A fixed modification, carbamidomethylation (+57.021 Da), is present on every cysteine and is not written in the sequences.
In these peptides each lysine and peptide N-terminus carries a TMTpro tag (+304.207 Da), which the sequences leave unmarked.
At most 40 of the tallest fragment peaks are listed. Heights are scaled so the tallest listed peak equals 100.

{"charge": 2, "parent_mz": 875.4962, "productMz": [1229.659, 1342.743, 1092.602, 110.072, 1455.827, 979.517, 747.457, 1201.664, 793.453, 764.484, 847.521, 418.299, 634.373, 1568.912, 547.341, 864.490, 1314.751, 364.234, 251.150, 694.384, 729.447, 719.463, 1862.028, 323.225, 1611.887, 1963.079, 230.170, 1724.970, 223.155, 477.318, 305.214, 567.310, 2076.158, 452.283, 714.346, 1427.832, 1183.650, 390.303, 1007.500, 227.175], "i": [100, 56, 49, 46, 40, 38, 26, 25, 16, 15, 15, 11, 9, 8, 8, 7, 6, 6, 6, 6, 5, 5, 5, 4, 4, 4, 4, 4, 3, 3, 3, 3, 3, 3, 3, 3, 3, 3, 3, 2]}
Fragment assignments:
  110.072 Imm-H
  223.155 internal LH-28
  227.175 internal IL
  251.150 internal LH
  305.214 cleaved tag
  364.234 internal LHI
  452.283 b1
  477.318 internal LHIL
  694.384 b3
  793.453 b4
  864.490 b5
  979.517 b6
  1092.602 b7
  1201.664 a8
  1229.659 b8
  1314.751 a9
  1342.743 b9
  1427.832 a10
  1455.827 b10
  1568.912 b11
Candidate peptides: {"FQNVADLHILLY": 0.99}
Mods: only the fixed ones
Calculated monoisotopic mass: 1748.9786 Da
Precursor mass error: -0.4 ppm
Matched intensity: 76%
Backbone bonds with an ion: 10 of 11
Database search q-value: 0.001
Protein match: Glycine--tRNA ligase (GARS, A0A9F2RCJ6)
Organism: Python bivittatus
Observed mass: 1748.978 Da
Residues whose order the peaks leave open: Q2-N3

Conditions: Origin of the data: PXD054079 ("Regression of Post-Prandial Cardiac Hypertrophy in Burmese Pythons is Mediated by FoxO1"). organism=Python bivittatus. The sample: material: heart ventricle tissue; mixed: pooled feeding timepoints (TMT multiplex). enzyme=trypsin. Note that the instrument was Q Exactive HF-X. The peak lists were processed by MaxQuant, which moves fragments of known charge to their 1+ m/z.